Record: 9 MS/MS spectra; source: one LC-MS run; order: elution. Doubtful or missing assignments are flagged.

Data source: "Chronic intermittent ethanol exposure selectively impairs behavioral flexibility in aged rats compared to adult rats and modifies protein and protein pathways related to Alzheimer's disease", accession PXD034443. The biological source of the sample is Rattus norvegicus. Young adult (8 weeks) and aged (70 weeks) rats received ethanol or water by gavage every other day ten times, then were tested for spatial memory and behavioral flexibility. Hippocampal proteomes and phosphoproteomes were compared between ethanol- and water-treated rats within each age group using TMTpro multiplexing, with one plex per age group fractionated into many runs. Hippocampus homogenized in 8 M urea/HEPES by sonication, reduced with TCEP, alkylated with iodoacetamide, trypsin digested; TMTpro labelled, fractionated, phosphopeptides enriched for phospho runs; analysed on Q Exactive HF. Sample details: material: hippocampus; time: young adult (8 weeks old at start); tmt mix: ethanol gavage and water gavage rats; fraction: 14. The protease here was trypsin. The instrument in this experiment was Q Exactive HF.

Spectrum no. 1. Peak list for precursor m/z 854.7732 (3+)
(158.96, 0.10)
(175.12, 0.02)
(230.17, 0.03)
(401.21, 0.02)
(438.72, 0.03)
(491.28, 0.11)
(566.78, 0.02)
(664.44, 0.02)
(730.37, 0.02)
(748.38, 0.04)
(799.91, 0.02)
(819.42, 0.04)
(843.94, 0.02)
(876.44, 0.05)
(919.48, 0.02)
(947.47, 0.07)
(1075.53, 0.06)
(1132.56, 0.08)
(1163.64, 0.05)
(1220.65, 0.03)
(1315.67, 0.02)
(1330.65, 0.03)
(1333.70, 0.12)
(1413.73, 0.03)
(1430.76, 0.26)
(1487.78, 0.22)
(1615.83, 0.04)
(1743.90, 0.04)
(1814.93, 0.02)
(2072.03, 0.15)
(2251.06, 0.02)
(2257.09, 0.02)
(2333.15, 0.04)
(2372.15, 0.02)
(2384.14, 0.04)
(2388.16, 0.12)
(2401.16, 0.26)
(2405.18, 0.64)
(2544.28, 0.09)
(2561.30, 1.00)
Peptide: (+304.21)-GEP(+15.99)GSAGAQGPP(+15.99)GPSGEEGK(+304.21)R (70%)
Marked peaks: 175.12 y1+, 491.28 b2+, 664.44 y3+, 730.37 b5-H2O+, 748.38 b5+, 799.91 y13-NH3++, 819.42 b6+, 843.94 y14++, 876.44 b7+, 919.48 a8+, 947.47 b8+, 1075.53 b9+, 1132.56 b10+, 1163.64 y8+, 1220.65 y9+, 1333.70 y10+, 1413.73 y11-NH3+, 1430.76 y11+, 1487.78 y12+, 1615.83 y13+, 1743.90 y15+, 1814.93 y16+, 2072.03 y19+

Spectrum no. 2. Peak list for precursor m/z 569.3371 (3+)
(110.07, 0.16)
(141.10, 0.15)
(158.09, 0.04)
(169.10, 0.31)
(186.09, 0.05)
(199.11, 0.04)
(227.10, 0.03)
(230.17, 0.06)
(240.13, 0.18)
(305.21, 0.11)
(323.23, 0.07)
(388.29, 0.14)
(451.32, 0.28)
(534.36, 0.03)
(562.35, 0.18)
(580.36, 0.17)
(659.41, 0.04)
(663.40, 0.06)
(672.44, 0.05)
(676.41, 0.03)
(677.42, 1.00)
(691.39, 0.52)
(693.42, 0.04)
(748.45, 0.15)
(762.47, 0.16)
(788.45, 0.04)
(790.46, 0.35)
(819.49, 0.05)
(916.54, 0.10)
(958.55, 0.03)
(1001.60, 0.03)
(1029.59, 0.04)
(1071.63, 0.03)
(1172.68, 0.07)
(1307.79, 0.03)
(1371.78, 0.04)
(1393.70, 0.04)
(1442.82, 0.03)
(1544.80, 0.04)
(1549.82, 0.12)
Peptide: K(+304.21)EEVPAAPEK(+304.21) (95%)
Marked peaks: 141.10 int. PA-CO, 169.10 int. PA, 199.11 int. PE-CO, 227.10 int. PE, 240.13 int. PAA, 305.21 cleaved tag, 451.32 y1+, 534.36 a2+, 562.35 b2+, 580.36 y2+, 659.41 y3-H2O+, 663.40 a3+, 677.42 y3+, 691.39 b3+, 748.45 y4+, 762.47 a4+, 790.46 b4+, 819.49 y5+, 916.54 y6+, 958.55 b6+, 1001.60 a7+, 1029.59 b7+

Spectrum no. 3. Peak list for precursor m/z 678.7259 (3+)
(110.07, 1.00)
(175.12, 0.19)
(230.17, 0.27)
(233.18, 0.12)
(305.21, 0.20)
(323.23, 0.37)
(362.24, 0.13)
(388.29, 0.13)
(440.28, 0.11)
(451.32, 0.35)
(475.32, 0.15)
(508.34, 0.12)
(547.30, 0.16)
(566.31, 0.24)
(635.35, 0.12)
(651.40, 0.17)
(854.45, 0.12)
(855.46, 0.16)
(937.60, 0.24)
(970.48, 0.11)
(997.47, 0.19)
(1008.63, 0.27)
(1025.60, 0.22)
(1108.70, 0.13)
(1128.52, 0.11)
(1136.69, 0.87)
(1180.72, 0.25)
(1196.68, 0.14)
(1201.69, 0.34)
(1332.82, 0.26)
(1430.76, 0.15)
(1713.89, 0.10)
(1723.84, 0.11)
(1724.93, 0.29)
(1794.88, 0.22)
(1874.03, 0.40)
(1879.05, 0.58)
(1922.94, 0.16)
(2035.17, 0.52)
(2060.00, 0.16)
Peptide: (+304.21)-TNIK(+304.21)N(+0.98)C(+57.02)WGK(+304.21) (35%); (+304.21)-TN(+0.98)IK(+304.21)NC(+57.02)WGK(+304.21) (15%)
Marked peaks (best match): 305.21 cleaved tag, 451.32 y1+, 508.34 y2+, 854.45 y4+, 1180.72 b5+

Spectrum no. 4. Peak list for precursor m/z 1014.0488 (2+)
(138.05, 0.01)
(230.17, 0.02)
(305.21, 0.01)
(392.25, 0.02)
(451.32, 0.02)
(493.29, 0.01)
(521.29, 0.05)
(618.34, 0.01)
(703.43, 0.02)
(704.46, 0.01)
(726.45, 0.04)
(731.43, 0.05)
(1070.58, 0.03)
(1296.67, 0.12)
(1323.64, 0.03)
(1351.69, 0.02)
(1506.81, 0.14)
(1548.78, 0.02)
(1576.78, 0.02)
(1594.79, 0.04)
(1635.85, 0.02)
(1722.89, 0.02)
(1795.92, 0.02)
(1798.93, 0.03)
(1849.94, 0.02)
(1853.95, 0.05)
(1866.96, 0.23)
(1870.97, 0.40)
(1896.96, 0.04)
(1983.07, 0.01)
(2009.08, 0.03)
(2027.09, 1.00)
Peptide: (+304.21)-SEPIPETNEGPVK(+304.21) + a sodium ion in place of a proton (+21.982 Da) (site open) (90%)
Marked peaks: 305.21 cleaved tag, 392.25 b1+, 451.32 y1+, 493.29 a2+, 521.29 b2+, 618.34 b3+, 703.43 a4+, 704.46 y4+, 731.43 b4+, 1296.67 y9+, 1323.64 b9+, 1506.81 y11+, 1548.78 a12+, 1576.78 b12+, 1635.85 y12+, 2027.09 precursor+

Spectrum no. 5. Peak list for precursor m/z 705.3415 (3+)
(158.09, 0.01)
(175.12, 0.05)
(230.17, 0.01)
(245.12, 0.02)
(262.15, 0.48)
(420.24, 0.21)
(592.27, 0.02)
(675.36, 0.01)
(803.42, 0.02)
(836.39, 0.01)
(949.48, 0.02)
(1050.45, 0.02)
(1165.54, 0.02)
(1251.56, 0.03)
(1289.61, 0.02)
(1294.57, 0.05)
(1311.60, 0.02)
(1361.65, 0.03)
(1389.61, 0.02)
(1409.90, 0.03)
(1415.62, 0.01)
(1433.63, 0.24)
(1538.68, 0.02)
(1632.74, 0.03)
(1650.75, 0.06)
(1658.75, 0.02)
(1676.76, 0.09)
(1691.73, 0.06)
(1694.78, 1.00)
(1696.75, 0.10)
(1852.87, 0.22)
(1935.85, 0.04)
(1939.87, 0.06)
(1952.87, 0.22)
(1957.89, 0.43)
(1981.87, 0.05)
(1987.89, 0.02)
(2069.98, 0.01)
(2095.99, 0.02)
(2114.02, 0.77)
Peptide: (+304.21)-DPTGQPGGELMLGGTDSR and a sodium ion in place of a proton (+21.982 Da), position not fixed by the fragments (40%)
Marked peaks: 158.09 y1-NH3+, 175.12 y1+, 245.12 y2-NH3+, 262.15 y2+, 420.24 b1+, 592.27 y6+, 675.36 b4+, 803.42 b5+, 836.39 y8+, 949.48 y9+, 1165.54 b9+, 1294.57 y13-NH3+, 1311.60 y13+, 1676.76 y17-H2O+, 1694.78 y17+, 1852.87 b16+, 2114.02 precursor+

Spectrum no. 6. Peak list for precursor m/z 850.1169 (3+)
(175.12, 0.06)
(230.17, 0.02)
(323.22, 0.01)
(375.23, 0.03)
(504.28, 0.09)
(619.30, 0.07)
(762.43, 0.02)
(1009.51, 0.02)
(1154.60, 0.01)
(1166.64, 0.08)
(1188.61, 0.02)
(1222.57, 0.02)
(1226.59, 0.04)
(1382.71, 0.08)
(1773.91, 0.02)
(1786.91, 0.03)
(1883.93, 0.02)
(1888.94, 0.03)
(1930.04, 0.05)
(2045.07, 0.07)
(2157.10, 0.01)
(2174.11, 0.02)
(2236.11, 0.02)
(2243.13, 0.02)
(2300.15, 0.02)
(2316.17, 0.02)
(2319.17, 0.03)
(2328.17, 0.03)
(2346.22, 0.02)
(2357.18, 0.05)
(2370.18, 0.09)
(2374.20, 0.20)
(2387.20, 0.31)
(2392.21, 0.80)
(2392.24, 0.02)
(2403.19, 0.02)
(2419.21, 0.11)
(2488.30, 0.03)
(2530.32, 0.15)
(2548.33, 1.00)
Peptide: (+304.21)-SIQEIQELDK(+304.21)DDESLR and a sodium ion in place of a proton (+21.982 Da), position not fixed by the fragments (90%)
Marked peaks: 175.12 y1+, 375.23 y3+, 504.28 y4+, 619.30 y5+, 762.43 b4+, 1154.60 b7+, 1166.64 y7+, 1382.71 b9+, 1786.91 y12+, 1930.04 b11+, 2045.07 b12+, 2157.10 y15+, 2174.11 b13+, 2243.13 b14-H2O+, 2357.18 b15-NH3+, 2548.33 precursor+

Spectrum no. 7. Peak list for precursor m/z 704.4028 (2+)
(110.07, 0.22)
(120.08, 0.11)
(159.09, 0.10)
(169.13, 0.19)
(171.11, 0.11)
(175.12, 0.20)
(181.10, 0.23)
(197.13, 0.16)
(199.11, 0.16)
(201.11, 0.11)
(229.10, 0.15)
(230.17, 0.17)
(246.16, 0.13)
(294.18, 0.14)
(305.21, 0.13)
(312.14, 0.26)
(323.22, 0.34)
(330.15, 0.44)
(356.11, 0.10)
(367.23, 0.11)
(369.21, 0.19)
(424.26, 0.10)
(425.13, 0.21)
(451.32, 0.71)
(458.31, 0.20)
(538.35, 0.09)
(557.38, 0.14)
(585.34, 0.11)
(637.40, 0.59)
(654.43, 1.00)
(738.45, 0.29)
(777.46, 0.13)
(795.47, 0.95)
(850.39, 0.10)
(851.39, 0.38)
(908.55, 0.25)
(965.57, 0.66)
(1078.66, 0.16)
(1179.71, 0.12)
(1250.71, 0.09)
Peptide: MPTLGLGTWK(+304.21) (99%)
Marked peaks: 159.09 W immonium, 171.11 int. LG, 181.10 int. PT-H2O, 199.11 int. PT, 201.11 a2+, 229.10 b2+, 305.21 cleaved tag, 312.14 b3-H2O+, 330.15 b3+, 369.21 int. PTLG, 451.32 y1+, 637.40 y2+, 738.45 y3+, 777.46 y4-H2O+, 795.47 y4+, 908.55 y5+, 965.57 y6+, 1078.66 y7+, 1179.71 y8+

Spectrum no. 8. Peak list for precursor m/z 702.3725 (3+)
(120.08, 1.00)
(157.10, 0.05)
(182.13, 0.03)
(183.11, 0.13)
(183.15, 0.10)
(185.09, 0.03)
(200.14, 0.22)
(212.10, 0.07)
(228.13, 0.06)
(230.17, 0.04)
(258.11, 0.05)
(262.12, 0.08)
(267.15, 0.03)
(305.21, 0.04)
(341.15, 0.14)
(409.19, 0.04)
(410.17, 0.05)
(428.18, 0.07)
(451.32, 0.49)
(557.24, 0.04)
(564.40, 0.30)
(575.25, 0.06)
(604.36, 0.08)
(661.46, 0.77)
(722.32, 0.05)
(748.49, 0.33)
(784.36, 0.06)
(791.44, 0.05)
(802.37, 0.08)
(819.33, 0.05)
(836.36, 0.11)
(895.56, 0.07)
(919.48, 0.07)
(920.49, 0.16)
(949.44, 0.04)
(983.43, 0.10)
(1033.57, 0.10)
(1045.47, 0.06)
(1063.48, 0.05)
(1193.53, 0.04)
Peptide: QVPNESFFNFFSPLK(+304.21) (99%)
Marked peaks: 120.08 F immonium, 157.10 int. SP-CO, 185.09 int. SP, 200.14 a2+, 212.10 int. PN, 228.13 b2+, 262.12 int. FN, 305.21 cleaved tag, 341.15 int. PNE, 409.19 int. FFN, 428.18 int. PNES, 451.32 y1+, 564.40 y2+, 575.25 int. PNESF, 661.46 y3+, 722.32 int. PNESFF, 748.49 y4+, 784.36 b7-H2O+, 802.37 b7+, 895.56 y5+, 949.44 b8+, 1045.47 b9-H2O+, 1063.48 b9+, 1193.53 b10-NH3+

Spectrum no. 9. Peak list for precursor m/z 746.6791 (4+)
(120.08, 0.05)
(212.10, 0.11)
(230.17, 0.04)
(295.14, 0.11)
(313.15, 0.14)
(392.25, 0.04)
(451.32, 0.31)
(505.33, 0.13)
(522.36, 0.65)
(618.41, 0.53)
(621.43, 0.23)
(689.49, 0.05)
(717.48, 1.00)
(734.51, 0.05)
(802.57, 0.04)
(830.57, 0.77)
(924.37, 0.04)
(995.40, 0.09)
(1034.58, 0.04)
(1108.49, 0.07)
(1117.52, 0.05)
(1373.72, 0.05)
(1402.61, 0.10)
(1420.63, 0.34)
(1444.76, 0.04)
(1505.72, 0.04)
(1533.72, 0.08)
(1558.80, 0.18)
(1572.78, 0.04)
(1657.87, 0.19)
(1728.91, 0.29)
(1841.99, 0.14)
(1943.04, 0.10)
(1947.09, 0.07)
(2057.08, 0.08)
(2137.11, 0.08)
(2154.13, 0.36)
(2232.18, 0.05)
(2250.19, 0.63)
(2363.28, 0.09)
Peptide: (+304.21)-SLLVIPNTLAVNAAQDSTDLVAK(+304.21) + a sodium ion in place of a proton (+21.982 Da) (site open) (90%)
Marked peaks: 212.10 int. PN, 295.14 int. PNT-H2O, 313.15 int. PNT, 392.25 b1+, 451.32 y1+, 505.33 b2+, 522.36 y2+, 618.41 b3+, 621.43 y3+, 689.49 a4+, 717.48 b4+, 734.51 y4+, 802.57 a5+, 830.57 b5+, 1373.72 y10+, 1444.76 y11+, 1558.80 y12+, 1657.87 y13+, 1728.91 y14+, 1841.99 y15+, 1943.04 y16+, 1947.09 b16+, 2057.08 y17+, 2137.11 y18-NH3+, 2154.13 y18+, 2232.18 b19-H2O+, 2250.19 b19+, 2363.28 b20+